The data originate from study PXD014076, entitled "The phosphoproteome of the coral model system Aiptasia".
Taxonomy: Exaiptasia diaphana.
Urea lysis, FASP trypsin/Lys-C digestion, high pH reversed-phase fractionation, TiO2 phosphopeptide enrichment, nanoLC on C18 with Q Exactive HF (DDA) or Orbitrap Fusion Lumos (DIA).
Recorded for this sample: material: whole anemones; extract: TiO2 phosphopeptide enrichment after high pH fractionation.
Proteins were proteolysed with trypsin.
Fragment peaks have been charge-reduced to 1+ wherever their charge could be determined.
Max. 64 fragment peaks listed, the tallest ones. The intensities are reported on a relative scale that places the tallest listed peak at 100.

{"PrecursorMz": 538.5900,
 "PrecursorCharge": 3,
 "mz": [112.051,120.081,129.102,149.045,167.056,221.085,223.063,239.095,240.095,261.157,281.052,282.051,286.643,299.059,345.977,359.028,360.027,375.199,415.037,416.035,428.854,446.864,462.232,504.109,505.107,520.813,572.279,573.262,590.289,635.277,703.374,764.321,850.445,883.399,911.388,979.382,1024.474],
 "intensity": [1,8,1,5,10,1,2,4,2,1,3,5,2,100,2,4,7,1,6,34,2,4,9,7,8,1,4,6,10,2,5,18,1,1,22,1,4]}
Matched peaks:
* 261.157 = y(2) +NK
* 375.199 = y(3) +N
* 462.232 = y(4) +S
* 590.289 = y(5) +Q
* 703.374 = y(6) +I
* 850.445 = y(7) +F
* 635.277 = b(5)
* 764.321 = b(6) +E
* 911.388 = b(7) +F
* 1024.474 = b(8) +I
* 129.102 = y(1)-H2O
* 572.279 = y(5)-H2O
* 573.262 = y(5)-NH3
* 286.643 = y(5)-H2O++
* 883.399 = a(7)
* 120.081 = F immonium
Sequence: FRSDEEFIQSNNK, probability 99%
Formula: C69H104N20O25; Precursor mass error: +0.0 ppm; Bond coverage: 7 of 12; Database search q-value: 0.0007; Source protein: Interferon-induced protein 44-like (A0A913Y6I4); Position in protein: 142-154; Organism: Exaiptasia diaphana; Observed mass: 1612.748 Da